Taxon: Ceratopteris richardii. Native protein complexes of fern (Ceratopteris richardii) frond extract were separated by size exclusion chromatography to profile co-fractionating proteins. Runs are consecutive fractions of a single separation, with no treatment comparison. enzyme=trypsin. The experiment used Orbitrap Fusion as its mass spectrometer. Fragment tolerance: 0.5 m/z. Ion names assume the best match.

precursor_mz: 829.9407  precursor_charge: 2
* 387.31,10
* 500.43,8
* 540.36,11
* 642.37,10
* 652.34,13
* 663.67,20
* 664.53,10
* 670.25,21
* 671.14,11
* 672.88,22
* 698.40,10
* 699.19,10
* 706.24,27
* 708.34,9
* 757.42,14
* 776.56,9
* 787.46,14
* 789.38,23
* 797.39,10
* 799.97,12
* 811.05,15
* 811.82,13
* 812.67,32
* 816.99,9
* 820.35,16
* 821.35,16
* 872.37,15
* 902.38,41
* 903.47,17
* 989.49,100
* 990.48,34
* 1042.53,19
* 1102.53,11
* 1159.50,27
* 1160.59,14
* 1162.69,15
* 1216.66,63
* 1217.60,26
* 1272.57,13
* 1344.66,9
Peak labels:
m/z 387.31: y3
m/z 500.43: y4
m/z 787.46: y7
m/z 902.38: y8
m/z 989.49: y9
m/z 1102.53: y10
m/z 1216.66: y12
m/z 1344.66: y13
m/z 672.88: y13++
m/z 670.25: b8
m/z 757.42: b9
m/z 872.37: b10
m/z 1272.57: b14
m/z 540.36: b7-NH3
m/z 652.34: b8-H2O
m/z 642.37: a8
m/z 1159.50: b13 or y11
m/z 671.14: b8 isotope
m/z 903.47: y8 isotope
m/z 990.48: y9 isotope
m/z 1217.60: y12 isotope
Match: SGGIQGGISN(deam)GETIVLR
Posterior probability: 99%
Molecular formula: C69H119N21O26
Monoisotopic mass: 1657.8635 Da
Matched intensity: 63%
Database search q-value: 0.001
Protein's organism: Ceratopteris richardii
Precursor neutral mass: 1657.867 Da